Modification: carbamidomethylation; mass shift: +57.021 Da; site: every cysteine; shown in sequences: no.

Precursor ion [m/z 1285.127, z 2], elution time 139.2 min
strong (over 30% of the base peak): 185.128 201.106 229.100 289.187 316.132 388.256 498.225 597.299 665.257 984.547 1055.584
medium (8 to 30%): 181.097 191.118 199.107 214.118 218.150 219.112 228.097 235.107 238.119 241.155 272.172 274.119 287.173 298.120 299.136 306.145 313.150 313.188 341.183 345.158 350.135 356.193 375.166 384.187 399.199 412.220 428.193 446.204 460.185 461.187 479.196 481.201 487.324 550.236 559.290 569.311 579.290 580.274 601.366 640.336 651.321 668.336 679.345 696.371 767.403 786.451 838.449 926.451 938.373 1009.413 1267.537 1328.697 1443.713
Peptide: IAFSGTPMSYADCIAPTGGANVVAAK 0.90
Modifications: only the fixed ones
Chemical formula: C112H177N29O36S2
Cleavages seen: 11 of 25
Order taken from the database: I1-A2, F3-A11, C13-I14, P16-T17, G18-A20, A25-K26
Fragment ions: 185.13 -> b2 | 218.15 -> y2 | 289.19 -> y3 | 298.12 -> int. PMS-H2O | 306.15 -> int. AFS | 313.15 -> int. PTGG | 313.19 -> int. NVV | 316.13 -> int. PMS | 345.16 -> int. CIA | 350.14 -> int. YAD | 384.19 -> int. PTGGA | 388.26 -> y4 | 460.19 -> int. ADCI | 479.20 -> int. PMSY | 487.32 -> y5 | 550.24 -> int. PMSYA | 559.29 -> b6-H2O | 601.37 -> y6 | 665.26 -> int. PMSYAD | 786.45 -> y9 | 984.55 -> y11 | 1055.58 -> y12 | 1328.70 -> y14 | 1443.71 -> y15

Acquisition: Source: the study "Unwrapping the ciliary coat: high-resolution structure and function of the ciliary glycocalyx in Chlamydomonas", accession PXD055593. Sample source (organism): Chlamydomonas reinhardtii. The study characterises the ciliary glycocalyx of Chlamydomonas reinhardtii, whose main component is the mucin-like glycoprotein FMG1B, using cryo-EM, cryo-ET and proteomics, and compares wild type with fmg1b and fmg1a-fmg1b mutants. The runs deposited here are in-source CID LC-MS/MS analyses of isolated cilia from the wild-type strain, used to identify N-glycosites of FMG1B. The proteins were cleaved with trypsin. Instrument and fragmentation method: Q Exactive HF, HCD.